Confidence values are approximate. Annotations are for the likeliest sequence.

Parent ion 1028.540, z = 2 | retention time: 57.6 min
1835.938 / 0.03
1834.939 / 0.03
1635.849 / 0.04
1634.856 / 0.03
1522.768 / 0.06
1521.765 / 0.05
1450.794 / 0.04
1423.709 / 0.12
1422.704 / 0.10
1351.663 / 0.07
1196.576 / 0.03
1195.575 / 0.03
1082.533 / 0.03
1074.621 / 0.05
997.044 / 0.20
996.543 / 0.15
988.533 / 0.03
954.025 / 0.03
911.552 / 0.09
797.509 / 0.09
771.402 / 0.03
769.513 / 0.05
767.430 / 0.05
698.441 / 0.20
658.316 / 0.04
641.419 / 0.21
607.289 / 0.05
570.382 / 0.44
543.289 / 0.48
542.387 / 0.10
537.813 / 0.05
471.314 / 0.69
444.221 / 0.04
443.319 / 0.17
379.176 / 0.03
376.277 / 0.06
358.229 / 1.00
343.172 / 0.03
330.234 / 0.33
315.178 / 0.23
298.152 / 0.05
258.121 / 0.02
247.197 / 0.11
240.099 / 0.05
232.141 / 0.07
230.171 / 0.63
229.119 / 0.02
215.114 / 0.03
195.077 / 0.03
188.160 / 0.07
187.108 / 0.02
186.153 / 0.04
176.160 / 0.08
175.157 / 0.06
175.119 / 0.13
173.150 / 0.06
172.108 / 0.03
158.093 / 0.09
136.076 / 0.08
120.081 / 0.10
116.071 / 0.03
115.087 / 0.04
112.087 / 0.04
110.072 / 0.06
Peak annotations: b1 358.23; b2 471.31; intact tag 230.17; y5-CH4SO 543.29; b3 570.38; a1 330.23; y3-CH4SO 315.18; b4 641.42; precursor-CH4SO++ isotope 997.04; b5 698.44; a2 443.32; precursor-CH4SO++ 996.54; y1 175.12; y13-CH4SO isotope 1423.71; imm(F) 120.08; y13-CH4SO 1422.70; a3 542.39; b7 911.55; b6 797.51; y1-NH3 158.09; imm(Y) 136.08; y2 232.14; y12-CH4SO 1351.66; y14-CH4SO isotope 1522.77; y14-CH4SO 1521.77; y5 607.29; b8 1074.62; a6 769.51; y4-CH4SO 444.22; imm(R-NH3) 112.09; y15-CH4SO isotope 1635.85; y6-CH4SO 658.32; y10-CH4SO isotope 1196.58; y3 379.18; y15-CH4SO 1634.86; y2-NH3 215.11; y10-CH4SO 1195.58; y7-CH4SO 771.40; internal LD 229.12
Hits:
1. (+229.16)-QLVAGVNYFLDVEM(+15.99)GR (prob. 99%)
Mods: a TMT 6/10/11-plex tag on the N-terminus and oxidation on M14
Matched intensity: 85%
Bond coverage: 12 of 15
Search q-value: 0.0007
Protein match: Cystatin-C (Cst3, P21460)
Taxon: Mus musculus
Order taken from the database: F9-D11, V12-E13

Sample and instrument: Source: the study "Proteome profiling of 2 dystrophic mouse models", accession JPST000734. The sample comes from Mus musculus. Recorded for this sample: strain: C57BL/6 background; material: tibialis anterior muscle; health: mixed: healthy and Duchenne muscular dystrophy models; multiplexed genotypes: wild type, mdx, mdx52 (3 mice each); fraction: IEF fraction 42. Peptides were produced with trypsin as the protease. Setup: Q Exactive, HCD.